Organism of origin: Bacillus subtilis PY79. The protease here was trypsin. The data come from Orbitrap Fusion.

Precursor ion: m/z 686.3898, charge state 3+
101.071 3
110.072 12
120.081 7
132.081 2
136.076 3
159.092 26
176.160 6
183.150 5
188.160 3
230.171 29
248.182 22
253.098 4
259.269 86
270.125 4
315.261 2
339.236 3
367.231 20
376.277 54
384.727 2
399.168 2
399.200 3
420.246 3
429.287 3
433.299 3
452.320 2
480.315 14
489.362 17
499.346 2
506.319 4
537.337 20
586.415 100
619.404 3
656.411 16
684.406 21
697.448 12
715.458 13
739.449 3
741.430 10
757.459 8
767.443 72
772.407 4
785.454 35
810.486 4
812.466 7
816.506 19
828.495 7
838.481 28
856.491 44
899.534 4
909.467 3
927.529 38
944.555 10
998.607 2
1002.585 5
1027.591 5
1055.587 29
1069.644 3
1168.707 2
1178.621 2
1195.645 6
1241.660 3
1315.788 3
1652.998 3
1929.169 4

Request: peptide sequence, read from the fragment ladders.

Precursor neutral mass is 2056.148 Da (m/z 686.3898, charge state 3+).

Start at 19.018 (water plus a proton) and follow the y series from the C-terminus:
y1 376.277: +357.259 = K(+229.16)
y2 489.362: +113.085 = L/I
y3 586.415: +97.053 = P
y4 715.458: +129.043 = E
y5 816.506: +101.048 = T
y6 1002.585: +186.079 = W
The last y ion falls 1054.57 short of MH+, which corresponds to a gap, not read here

We read the b series from the N-terminus, starting from a proton (1.007):
b1 367.231: +366.224 = H with the terminal +229.16
b2 480.315: +113.084 = L/I
b3 537.337: +57.022 = G
b4 684.406: +147.069 = F
b5 785.454: +101.048 = T
b6 856.491: +71.037 = A
b7 927.529: +71.038 = A
b8 1055.587: +128.058 = Q
b9 1241.660: +186.073 = W

This spectrum was matched to [+229.1629]-HLGFTAAQWTEPIK[+229.1629], which has a computed mass of 2056.151 Da. The masses do not tell L from I, so that choice is not read from the ladders.

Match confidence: 0.99
Fragment ions:
101.071: immonium Q
110.072: immonium H
120.081: immonium F
159.092: immonium W
230.171: cleaved tag
339.236: a1
367.231: b1
376.277: y1
452.320: a2
480.315: b2
489.362: y2
537.337: b3
586.415: y3
656.411: a4
684.406: b4
697.448: y4-H2O
715.458: y4
757.459: a5
767.443: b5-H2O
785.454: b5
816.506: y5
828.495: a6
838.481: b6-H2O
856.491: b6
899.534: a7
927.529: b7
1002.585: y6
1027.591: a8
1055.587: b8
1241.660: b9